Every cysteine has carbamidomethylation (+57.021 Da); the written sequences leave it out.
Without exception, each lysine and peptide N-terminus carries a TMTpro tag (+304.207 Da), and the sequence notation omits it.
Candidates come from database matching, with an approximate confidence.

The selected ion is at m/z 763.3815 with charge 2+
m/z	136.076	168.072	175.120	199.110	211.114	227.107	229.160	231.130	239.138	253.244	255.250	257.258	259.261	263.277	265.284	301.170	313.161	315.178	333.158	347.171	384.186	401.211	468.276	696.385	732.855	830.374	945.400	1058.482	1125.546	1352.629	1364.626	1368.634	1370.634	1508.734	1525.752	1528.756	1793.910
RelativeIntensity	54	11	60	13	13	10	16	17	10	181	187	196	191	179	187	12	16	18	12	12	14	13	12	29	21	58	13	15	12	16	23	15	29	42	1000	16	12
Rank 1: YIDSNNNPER
Confidence: 0.90
Mods: only the fixed ones
Theoretical neutral mass: 1524.7493 Da
Mass error: -0.6 ppm
Share of listed intensity explained: 47%
Bond coverage: 5 of 9
Peptide ends: one end was not made by the enzyme
Matched peaks: imm(Y) at 136.076 | y_1 at 175.120 | y_3-NH3 at 384.186 | y_3 at 401.211 | b_1 at 468.276 | b_3 at 696.385 | y_7 at 830.374 | y_8 at 945.400 | y_9 at 1058.482 | b_7 at 1125.546 | prec at 1525.752

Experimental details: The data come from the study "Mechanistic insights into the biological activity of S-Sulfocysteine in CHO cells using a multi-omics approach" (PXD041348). Organism of origin: Cricetulus griseus. Sample details: run type: fraction series; strain: CHO-K1 GS; material: cells; extract: tryptic peptides, high pH reversed-phase fraction; fraction: fraction 1. Digestion protease: trypsin. Tandem mass spectra were obtained on timsTOF Pro.